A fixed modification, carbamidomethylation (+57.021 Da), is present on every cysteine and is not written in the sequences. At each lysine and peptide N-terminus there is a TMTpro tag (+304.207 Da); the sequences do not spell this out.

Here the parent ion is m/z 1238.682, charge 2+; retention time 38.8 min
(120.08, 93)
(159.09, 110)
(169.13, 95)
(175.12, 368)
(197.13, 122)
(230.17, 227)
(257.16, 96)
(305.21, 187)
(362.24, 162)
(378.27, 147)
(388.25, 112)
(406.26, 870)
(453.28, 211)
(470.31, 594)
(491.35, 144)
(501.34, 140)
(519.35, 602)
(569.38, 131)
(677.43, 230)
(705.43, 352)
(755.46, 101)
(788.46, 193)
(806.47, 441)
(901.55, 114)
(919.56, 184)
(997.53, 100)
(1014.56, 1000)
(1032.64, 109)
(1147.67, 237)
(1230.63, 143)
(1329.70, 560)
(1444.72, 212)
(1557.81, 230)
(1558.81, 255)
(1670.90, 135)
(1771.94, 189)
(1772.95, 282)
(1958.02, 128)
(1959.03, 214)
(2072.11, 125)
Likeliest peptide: TLWTILDVTDQMWVPVVR
Match probability: 0.99
Mods: only the fixed ones; Calculated mass: 2475.3520 Da; Matched intensity: 93%; Bonds covered: 13 of 17; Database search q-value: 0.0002; Source protein: Phosphoglycerate mutase 2 (Pgam2, O70250); Protein positions: 66-83; Measured neutral mass: 2475.349 Da; Residues the ladder does not order: T9-D10, Q11-M12, P15-V17
Assignments: y1 at 175.12, y4 at 470.31, y5 at 569.38, y6 at 755.46, y8 at 1014.56, y10 at 1230.63, y11 at 1329.70, y12 at 1444.72, y13 at 1557.81, y14 at 1670.90, y15 at 1771.94, y16 at 1958.02, b1 at 406.26, b2 at 519.35, b3 at 705.43, b4 at 806.47, b5 at 919.56, b6 at 1032.64, b7 at 1147.67, y2-17 at 257.16, y4-17 at 453.28, y8-17 at 997.53, b2-18 at 501.34, b4-18 at 788.46, b5-18 at 901.55, a1 at 378.27, a2 at 491.35, a3 at 677.43, int VP-28 at 169.13, int VP at 197.13, imm W at 159.09, tag ion at 305.21, y13 isotope at 1558.81, y15 isotope at 1772.95, y16 isotope at 1959.03

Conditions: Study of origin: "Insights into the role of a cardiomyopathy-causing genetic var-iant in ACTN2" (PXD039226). The sample is from Mus musculus. Sample conditions: strain: C57BL/6J; material: embryonic heart ventricle; time: embryonic day 15.5; multiplexed genotypes: wild type and homozygous Actn2 p.Met228Thr (6 each). enzyme=trypsin. The mass spectrometer was Q Exactive HF.